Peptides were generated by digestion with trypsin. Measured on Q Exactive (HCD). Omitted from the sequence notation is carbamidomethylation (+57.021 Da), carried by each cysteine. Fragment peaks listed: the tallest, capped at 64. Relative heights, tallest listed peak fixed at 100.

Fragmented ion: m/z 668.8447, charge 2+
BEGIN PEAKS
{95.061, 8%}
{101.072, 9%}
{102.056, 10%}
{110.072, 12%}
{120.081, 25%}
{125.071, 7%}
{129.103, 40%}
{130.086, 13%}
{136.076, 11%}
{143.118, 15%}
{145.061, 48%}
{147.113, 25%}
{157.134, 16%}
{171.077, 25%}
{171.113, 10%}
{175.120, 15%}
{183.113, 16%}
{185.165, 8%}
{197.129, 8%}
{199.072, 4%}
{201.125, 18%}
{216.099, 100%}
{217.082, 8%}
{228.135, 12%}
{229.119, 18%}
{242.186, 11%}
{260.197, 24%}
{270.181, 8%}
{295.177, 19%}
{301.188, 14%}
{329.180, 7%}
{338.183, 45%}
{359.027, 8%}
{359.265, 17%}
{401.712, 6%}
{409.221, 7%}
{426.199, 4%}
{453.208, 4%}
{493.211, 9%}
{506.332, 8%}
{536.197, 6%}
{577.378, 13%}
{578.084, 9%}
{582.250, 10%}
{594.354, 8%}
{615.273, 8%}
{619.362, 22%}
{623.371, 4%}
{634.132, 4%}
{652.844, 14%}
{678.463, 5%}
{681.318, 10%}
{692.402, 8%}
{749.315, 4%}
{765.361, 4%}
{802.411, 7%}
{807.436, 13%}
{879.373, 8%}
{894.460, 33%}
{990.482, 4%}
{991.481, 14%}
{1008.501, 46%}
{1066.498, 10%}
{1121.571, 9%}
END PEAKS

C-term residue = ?
That is lysine (K).

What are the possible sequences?
SGALNSN[+0.9840]DAFVLK
Estimated confidence: 0.99

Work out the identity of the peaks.
147.113 (y_1) | 260.197 (y_2) | 359.265 (y_3) | 506.332 (y_4) | 577.378 (y_5) | 692.402 (y_6) | 807.436 (y_7) | 894.460 (y_8) | 1008.501 (y_9) | 1121.571 (y_10) | 145.061 (b_2) | 216.099 (b_3) | 329.180 (b_4) | 129.103 (y_1-H2O) | 130.086 (y_1-NH3) | 242.186 (y_2-H2O) | 338.183 (y_6-NH3²⁺) | 990.482 (y_9-H2O) | 991.481 (y_9-NH3) | 426.199 (b_5-NH3) | 301.188 (a_4) | 228.135 (int(LN)) | 120.081 (imm F)